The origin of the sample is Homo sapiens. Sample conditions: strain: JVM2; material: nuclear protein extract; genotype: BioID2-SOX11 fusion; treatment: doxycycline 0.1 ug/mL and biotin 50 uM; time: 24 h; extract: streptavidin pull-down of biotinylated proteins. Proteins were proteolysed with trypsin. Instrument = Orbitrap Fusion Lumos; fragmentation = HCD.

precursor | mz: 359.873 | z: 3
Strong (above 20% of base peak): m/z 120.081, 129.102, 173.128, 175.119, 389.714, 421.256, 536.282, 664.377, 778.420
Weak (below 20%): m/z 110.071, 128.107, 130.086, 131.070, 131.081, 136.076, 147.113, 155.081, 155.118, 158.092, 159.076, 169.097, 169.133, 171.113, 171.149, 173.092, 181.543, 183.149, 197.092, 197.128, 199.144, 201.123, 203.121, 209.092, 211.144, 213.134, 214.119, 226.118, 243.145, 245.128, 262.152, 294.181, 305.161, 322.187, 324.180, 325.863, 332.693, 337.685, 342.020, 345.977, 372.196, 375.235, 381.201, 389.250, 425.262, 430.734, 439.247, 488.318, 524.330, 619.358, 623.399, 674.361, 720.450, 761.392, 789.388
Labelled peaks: 175.119 is y1 +R, 322.187 is y2 +F, 421.256 is y3 +V, 536.282 is y4 +D, 664.377 is y5 +K, 332.693 is y5^2+, 778.420 is y6 +N, 389.714 is y6^2+, 439.247 is y7^2+ +V, 201.123 is b2 +TV, 158.092 is y1-17, 305.161 is y2-17, 324.180 is y5-17^2+, 761.392 is y6-17, 381.201 is y6-17^2+, 430.734 is y7-17^2+, 173.128 is a2, 171.149 is internal VV-28, 199.144 is internal VV, 214.119 is internal VN, 243.145 is internal NK, 120.081 is Imm-F
Sequence: TVVNKDVFR, probability 99%
Modified residues: none
Monoisotopic mass: 1076.5978 Da
Intensity explained: 58%
Bond coverage: 7 of 8
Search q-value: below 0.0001
Source protein: Large ribosomal subunit protein eL27 (RPL27, P61353)
Taxon: Homo sapiens
Measured neutral mass: 1076.597 Da
Residues whose order the peaks leave open: T1-V2